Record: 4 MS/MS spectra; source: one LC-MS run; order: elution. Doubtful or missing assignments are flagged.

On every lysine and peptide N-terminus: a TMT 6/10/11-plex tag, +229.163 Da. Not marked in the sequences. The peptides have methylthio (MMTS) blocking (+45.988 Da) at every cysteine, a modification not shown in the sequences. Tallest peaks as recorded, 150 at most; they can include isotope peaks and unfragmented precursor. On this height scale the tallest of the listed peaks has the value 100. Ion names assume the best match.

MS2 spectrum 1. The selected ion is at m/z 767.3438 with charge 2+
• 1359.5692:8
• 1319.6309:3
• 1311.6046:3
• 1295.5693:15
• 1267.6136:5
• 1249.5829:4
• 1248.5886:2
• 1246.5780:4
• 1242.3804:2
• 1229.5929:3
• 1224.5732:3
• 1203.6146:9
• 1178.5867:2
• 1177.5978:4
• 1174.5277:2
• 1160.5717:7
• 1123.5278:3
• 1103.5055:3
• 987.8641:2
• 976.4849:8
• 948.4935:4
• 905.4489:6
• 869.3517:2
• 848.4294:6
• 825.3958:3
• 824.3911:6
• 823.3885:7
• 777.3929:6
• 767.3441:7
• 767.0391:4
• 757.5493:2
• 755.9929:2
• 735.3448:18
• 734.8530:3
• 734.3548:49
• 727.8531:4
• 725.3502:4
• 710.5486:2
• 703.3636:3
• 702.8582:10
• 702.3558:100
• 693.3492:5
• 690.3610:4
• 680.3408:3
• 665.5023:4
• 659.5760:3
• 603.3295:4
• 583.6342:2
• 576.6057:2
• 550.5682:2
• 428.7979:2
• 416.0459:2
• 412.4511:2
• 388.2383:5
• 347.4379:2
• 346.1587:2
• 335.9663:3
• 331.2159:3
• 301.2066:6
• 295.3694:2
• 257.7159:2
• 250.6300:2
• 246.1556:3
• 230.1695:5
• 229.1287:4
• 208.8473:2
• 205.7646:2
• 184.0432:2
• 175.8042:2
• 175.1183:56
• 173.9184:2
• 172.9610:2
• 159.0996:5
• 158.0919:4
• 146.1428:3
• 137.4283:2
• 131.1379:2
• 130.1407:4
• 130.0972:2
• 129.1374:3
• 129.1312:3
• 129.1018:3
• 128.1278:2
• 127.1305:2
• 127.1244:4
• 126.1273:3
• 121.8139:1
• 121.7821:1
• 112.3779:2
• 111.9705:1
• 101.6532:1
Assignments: reporter ion = 126.1273; reporter ion = 127.1244; reporter ion = 127.1305; reporter ion = 128.1278; reporter ion = 129.1312; reporter ion = 129.1374; reporter ion = 130.1407; reporter ion = 131.1379; y1-NH3 = 158.0919; y1 = 175.1183; intact tag = 230.1695; b1 = 301.2066; b2 = 388.2383; b4 = 603.3295; b5 = 690.3610; b6 = 777.3929; b7 = 848.4294; b8 = 905.4489; a9 = 948.4935; b9 = 976.4849
Match: ASSQSSAGAMTCR isolated at M+2
Confidence: 99%
Runners-up: none in contention
Modified residues: only the fixed ones
Explained intensity: 25%
Backbone bonds with an ion: 9 of 12
Protein's organism: Mus musculus
Neutral mass: 1532.673 Da (M+2 peak)
Stretches of unproven order: S3-Q4, M10-C12

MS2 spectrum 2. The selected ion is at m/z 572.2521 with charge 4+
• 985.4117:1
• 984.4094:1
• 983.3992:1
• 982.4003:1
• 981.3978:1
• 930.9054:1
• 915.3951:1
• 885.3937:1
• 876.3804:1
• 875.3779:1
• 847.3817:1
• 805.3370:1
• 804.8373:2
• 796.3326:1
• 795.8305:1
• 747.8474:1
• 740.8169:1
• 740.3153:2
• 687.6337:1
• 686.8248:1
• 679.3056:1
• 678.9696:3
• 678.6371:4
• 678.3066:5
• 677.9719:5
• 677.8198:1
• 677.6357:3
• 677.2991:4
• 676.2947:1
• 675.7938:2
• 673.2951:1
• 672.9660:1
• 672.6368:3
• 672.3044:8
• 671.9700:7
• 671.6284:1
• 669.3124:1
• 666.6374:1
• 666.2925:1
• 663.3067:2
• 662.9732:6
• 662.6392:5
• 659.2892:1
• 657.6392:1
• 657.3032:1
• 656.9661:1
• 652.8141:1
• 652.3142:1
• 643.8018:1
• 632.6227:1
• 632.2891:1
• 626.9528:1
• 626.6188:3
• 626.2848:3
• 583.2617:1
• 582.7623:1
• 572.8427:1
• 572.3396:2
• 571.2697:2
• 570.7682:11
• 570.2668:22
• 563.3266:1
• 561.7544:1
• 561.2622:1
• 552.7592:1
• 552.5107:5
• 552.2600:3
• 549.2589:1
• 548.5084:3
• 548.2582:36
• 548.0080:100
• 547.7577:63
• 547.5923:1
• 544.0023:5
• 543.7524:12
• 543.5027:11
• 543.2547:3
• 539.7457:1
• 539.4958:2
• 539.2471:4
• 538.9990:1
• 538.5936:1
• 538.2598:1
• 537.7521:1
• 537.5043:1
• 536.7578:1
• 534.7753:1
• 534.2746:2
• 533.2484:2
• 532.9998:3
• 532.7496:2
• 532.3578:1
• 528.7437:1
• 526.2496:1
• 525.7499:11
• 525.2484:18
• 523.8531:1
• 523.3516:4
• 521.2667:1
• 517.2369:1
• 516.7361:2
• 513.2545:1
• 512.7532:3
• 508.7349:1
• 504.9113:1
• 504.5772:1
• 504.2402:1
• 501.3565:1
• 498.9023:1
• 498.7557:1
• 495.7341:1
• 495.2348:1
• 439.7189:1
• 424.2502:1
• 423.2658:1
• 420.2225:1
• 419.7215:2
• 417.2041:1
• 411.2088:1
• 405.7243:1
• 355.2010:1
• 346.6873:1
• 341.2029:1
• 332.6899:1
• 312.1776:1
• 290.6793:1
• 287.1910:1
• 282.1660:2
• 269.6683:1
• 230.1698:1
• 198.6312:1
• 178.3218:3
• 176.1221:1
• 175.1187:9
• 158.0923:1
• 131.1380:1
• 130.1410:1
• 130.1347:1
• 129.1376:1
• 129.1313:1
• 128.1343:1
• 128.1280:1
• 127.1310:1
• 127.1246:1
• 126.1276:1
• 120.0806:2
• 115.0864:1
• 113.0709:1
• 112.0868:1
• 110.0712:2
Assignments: imm(H) = 110.0712; imm(R-NH3) = 112.0868; imm(F) = 120.0806; reporter ion = 126.1276; reporter ion = 127.1246; reporter ion = 127.1310; reporter ion = 128.1280; reporter ion = 128.1343; reporter ion = 129.1313; reporter ion = 129.1376; reporter ion = 130.1347; reporter ion = 130.1410; reporter ion = 131.1380; y1-NH3 = 158.0923; y1 = 175.1187; y1 M+1 = 176.1221; intact tag = 230.1698; b3-NH3^2 = 282.1660; b1 = 287.1910; b3^2 = 290.6793; y2 = 312.1776; b4-NH3^2 = 346.6873; b4^2 = 355.2010; b5-NH3^2 = 411.2088; b5^2 = 419.7215; b5^2 M+1 = 420.2225; b2 = 424.2502; b6-NH3^2 = 439.7189; b7-NH3^2 = 504.2402; b7^2 = 512.7532; b7^2 M+1 = 513.2545; b3-NH3 = 563.3266; y7 = 984.4094; y7 M+1 = 985.4117
Match: GHREEGEEFSREY[+79.9663]GHR isolated at M+2
Confidence: 35%
Runners-up: GHREEGEEFS[+79.9663]REYGHR isolated at M+2 (20%)
These differ only in where the modification sits.
Neutral mass: 2284.979 Da (M+2 peak)

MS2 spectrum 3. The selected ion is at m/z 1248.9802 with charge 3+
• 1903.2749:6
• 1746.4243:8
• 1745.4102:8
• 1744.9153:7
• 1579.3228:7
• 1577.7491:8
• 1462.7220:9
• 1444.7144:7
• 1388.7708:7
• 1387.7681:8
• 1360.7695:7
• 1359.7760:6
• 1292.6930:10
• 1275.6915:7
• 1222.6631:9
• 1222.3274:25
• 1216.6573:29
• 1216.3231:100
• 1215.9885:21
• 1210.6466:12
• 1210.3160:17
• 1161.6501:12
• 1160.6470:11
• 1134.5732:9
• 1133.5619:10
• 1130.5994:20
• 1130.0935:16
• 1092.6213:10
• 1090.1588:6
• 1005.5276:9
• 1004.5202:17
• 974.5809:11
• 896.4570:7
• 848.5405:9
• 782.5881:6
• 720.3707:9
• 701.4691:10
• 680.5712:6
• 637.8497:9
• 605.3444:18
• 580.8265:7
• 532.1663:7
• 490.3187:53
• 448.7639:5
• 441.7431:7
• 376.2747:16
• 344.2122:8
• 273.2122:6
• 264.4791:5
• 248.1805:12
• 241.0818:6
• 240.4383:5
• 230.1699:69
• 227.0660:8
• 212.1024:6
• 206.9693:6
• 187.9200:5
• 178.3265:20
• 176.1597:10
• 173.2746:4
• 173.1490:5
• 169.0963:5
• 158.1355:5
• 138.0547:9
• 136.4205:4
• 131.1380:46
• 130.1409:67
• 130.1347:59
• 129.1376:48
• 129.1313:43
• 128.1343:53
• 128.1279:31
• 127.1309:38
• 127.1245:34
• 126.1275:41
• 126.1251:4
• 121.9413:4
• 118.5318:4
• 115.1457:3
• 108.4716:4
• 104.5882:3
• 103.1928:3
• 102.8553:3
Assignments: reporter ion = 126.1251; reporter ion = 126.1275; reporter ion = 127.1245; reporter ion = 127.1309; reporter ion = 128.1279; reporter ion = 128.1343; reporter ion = 129.1313; reporter ion = 129.1376; reporter ion = 130.1347; reporter ion = 130.1409; reporter ion = 131.1380; intact tag = 230.1699; b1 = 344.2122; y1 = 376.2747; y3 = 490.3187; b7-H3PO4^2 = 580.8265; y4 = 605.3444; b8-H3PO4^2 = 637.8497; b2 = 701.4691; y5 = 720.3707; b3 = 848.5405; b12-H2O^2 = 896.4570; b5-H3PO4 = 974.5809; y8 = 1004.5202; y8 M+1 = 1005.5276; b14-H3PO4^2 = 1092.6213; y17^2 = 1130.0935; y17^2 M+1 = 1130.5994; y9 = 1133.5619; y9 M+1 = 1134.5732; b7-H3PO4 = 1160.6470; b7-H3PO4 M+1 = 1161.6501; parent-H3PO4^3 = 1215.9885; parent-H3PO4^3 M+1 = 1216.3231; parent-H3PO4^3 M+2 = 1216.6573; b9-H3PO4 = 1387.7681; b9-H3PO4 M+1 = 1388.7708; y12-H2O = 1444.7144; y12 = 1462.7220; y13 = 1577.7491
Match: NKFGS[+79.9663]ADNIPNLKDSLEEGQVDDGGK isolated at M+1
Confidence: 99%
Runners-up: none in contention
Modified residues: phosphorylation on S5
Explained intensity: 76%
Backbone bonds with an ion: 12 of 25
Protein's organism: Mus musculus
Neutral mass: 3743.919 Da (M+1 peak)
Stretches of unproven order: G4-I9, P10-K13, S15-E17, G19-V21

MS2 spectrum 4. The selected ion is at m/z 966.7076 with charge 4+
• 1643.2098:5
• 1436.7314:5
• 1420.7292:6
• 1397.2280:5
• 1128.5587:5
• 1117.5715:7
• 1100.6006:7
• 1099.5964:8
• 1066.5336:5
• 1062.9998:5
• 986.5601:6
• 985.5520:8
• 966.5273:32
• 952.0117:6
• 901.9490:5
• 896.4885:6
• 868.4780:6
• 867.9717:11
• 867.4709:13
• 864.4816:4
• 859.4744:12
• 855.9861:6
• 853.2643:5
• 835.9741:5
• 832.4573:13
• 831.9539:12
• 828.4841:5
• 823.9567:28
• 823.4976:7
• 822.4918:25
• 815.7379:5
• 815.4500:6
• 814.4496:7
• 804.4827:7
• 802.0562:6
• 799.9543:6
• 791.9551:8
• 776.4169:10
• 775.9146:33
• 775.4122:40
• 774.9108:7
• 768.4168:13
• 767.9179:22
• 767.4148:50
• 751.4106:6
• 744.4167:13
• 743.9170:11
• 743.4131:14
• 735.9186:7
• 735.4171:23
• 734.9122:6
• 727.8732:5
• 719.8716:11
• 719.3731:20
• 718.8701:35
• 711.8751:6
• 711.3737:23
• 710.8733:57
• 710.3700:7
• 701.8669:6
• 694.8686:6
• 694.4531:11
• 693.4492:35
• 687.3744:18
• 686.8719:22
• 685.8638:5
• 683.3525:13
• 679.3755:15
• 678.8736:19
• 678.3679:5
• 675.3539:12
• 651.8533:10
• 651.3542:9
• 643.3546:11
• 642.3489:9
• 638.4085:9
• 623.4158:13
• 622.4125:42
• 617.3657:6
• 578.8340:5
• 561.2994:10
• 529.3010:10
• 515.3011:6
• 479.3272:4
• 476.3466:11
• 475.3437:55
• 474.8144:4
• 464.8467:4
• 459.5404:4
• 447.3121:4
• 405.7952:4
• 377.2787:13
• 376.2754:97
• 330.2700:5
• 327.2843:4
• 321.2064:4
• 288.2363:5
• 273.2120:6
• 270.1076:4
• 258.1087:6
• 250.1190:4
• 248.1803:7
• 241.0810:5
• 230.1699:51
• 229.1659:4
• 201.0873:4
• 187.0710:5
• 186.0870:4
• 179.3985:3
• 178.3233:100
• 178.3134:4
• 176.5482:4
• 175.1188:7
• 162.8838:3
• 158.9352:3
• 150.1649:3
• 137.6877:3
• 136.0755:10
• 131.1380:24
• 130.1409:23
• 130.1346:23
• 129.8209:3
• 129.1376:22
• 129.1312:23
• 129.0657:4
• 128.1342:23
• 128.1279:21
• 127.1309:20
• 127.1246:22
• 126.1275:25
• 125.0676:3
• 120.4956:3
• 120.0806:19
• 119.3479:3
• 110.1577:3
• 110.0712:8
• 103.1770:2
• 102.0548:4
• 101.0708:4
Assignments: imm(Q) = 101.0708; imm(E) = 102.0548; imm(F) = 120.0806; reporter ion = 126.1275; reporter ion = 127.1246; reporter ion = 127.1309; reporter ion = 128.1279; reporter ion = 128.1342; reporter ion = 129.1312; reporter ion = 129.1376; reporter ion = 130.1346; reporter ion = 130.1409; reporter ion = 131.1380; imm(Y) = 136.0755; intact tag = 230.1699; y1 = 376.2754; y1 M+1 = 377.2787; y2 = 475.3437; y2 M+1 = 476.3466; y3 = 622.4125; y3 M+1 = 623.4158; y4 = 693.4492; y4 M+1 = 694.4531; y5-H2O = 804.4827; y5 = 822.4918; y5 M+1 = 823.4976; b10^2 = 831.9539; b10^2 M+1 = 832.4573; b11^2 = 867.4709; b11^2 M+1 = 867.9717; b11^2 M+2 = 868.4780; y6 = 985.5520; y6 M+1 = 986.5601; y7 = 1099.5964; y7 M+1 = 1100.6006
Match: LTEDEVEKLM[+15.9949]AGQEDS[+79.9663]N[+0.9840]GCINYEAFVK isolated at M+1
Confidence: 70%
Runners-up: LTEDEVEKLM[+15.9949]AGQEDS[+79.9663]NGCINYEAFVK isolated at M+2 (15%)
The extra dalton could be deamidation or an isotope peak.
Protein's organism: Mus musculus
Neutral mass: 3862.801 Da (M+1 peak)

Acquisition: Biological source: Mus musculus. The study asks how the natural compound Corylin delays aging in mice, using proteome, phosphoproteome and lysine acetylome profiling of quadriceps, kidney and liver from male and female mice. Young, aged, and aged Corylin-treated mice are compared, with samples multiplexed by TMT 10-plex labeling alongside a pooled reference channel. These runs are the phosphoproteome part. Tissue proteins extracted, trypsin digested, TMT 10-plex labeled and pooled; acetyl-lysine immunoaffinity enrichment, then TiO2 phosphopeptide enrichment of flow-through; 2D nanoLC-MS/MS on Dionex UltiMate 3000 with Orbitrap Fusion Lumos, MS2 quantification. Experimental condition: strain: C57BL/6J; material: quadriceps muscle; extract: TiO2 phosphopeptide enrichment (acetyl-lysine flow-through); sex: female; mixed groups: young, aged, aged + Corylin, pooled reference. Enzyme: trypsin. The mass spectrometer used for acquisition was Orbitrap Fusion Lumos.